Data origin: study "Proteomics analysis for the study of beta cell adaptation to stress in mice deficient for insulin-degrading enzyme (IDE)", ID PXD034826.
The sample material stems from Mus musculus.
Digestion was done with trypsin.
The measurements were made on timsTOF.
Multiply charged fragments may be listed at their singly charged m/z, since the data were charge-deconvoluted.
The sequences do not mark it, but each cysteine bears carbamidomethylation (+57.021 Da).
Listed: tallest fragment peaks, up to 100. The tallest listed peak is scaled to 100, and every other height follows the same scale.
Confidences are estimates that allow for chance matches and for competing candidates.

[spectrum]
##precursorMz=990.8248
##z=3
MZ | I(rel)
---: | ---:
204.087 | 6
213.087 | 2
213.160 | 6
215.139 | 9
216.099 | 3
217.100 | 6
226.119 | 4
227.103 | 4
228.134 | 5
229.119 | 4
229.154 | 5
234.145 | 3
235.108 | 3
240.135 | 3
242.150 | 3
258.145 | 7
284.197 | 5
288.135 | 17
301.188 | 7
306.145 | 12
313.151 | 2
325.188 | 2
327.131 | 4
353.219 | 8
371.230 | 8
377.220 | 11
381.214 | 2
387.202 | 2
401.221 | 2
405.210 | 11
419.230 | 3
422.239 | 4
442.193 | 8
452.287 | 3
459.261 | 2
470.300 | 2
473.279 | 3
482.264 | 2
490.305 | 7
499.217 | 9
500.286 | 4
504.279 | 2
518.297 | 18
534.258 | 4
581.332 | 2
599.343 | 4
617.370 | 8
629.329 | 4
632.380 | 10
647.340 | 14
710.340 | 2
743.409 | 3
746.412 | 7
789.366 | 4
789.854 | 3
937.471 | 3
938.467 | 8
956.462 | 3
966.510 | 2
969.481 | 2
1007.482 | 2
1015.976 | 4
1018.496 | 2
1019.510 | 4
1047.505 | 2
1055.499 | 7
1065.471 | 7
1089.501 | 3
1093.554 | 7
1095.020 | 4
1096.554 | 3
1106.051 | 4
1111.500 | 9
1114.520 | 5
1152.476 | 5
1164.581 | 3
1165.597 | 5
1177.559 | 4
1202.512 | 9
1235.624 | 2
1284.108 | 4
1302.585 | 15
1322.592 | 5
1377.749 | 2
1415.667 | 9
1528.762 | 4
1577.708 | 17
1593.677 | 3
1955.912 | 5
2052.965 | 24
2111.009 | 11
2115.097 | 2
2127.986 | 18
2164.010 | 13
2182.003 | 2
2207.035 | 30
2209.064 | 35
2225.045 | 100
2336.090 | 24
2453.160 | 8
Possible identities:
1. FSAVLVEPPPLNLPSAGLSSQELSGPGDGP, carrying a potassium ion in place of a proton (+37.956 Da) at an undetermined site, probability 0.40
2. other, probability 0.60
Marked peaks:
442.19 → y5
499.22 → y6
1593.68 → y17
2127.99 → y22
2225.05 → y23
2453.16 → y25
235.11 → b2
306.15 → b3
405.21 → b4
518.30 → b5
617.37 → b6
746.41 → b7
327.13 → y4-H2O
2207.04 → y23-H2O
2336.09 → y24-H2O
217.10 → b2-H2O
288.14 → b3-H2O
387.20 → b4-H2O
500.29 → b5-H2O
377.22 → a4
490.31 → a5
213.16 → VL internal
216.10 → SQ internal
227.10 → EP internal
228.13 → LN internal
229.12 → VE internal
240.14 → SAV-H2O internal
242.15 → AGL internal
258.15 → SAV internal
284.20 → AVL internal
313.15 → PSAG internal
325.19 → PLN internal
371.23 → SAVL internal
422.24 → PPLN internal
632.38 → PPPLNL internal